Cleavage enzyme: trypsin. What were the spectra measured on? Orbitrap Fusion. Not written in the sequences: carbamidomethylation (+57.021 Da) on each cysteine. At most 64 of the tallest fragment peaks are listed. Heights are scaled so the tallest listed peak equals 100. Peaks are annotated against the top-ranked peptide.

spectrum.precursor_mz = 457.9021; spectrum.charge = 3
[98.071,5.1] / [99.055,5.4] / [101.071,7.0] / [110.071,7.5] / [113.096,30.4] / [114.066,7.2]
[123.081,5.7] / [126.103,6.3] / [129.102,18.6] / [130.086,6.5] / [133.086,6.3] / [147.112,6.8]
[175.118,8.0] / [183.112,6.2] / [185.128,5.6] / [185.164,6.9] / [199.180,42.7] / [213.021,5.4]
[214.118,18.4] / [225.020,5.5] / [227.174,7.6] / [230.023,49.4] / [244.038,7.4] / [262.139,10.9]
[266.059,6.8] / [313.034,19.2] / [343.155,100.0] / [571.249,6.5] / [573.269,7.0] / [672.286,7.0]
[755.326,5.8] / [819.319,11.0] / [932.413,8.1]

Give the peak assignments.
147.112 -> y1; 262.139 -> y2; 571.249 -> y5; 672.286 -> y6; 819.319 -> y7; 932.413 -> y8; 573.269 -> y11^2; 227.174 -> b2; 129.102 -> y1-H2O; 130.086 -> y1-NH3; 755.326 -> y7-CH4SO; 199.180 -> a2; 214.118 -> internal GGV; 110.071 -> imm. H

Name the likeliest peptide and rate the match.
IIGGVIM(ox)THGDDK (high)

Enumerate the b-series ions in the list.
b2.

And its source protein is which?
proline--tRNA ligase (CHLRE_09g406200v5, A0A2K3DFA0), residues 343 to 355.